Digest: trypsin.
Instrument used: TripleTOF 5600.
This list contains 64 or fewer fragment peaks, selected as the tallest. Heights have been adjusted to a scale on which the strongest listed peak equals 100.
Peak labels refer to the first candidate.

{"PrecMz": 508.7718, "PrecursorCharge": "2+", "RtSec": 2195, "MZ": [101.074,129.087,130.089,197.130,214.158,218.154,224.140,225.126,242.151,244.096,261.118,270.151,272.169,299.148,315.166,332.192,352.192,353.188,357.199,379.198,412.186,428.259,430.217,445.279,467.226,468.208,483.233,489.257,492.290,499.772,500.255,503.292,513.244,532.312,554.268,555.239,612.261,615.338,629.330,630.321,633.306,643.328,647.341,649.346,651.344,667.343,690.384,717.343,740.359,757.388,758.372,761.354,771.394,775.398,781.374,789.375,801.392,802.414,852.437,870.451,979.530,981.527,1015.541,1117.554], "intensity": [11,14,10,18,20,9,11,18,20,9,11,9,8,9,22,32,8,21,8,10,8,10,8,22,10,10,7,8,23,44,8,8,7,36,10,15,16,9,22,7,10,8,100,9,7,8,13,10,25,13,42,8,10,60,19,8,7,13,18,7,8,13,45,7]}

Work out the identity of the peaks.
- 130.089: y1-NH3
- 214.158: a2
- 218.154: y2
- 224.140: b2-H2O
- 225.126: b2-NH3
- 242.151: b2
- 315.166: y3-NH3
- 332.192: y3
- 353.188: b3-NH3
- 379.198: y7-H2O^2
- 445.279: y4
- 467.226: b4-H2O
- 468.208: b4-NH3
- 499.772: parent-H2O^2
- 532.312: y5
- 555.239: b5-NH3
- 629.330: y6-H2O
- 647.341: y6
- 667.343: b6-H2O
- 757.388: y7-H2O
- 758.372: y7-NH3
- 775.398: y7

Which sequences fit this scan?
QLQDSLNAK, confident, 99%

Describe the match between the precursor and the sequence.
The calculated m/z equals 508.7722; accordingly, the error equals -0.8 ppm.

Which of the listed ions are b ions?
b2.

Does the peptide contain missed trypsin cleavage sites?
No missed sites.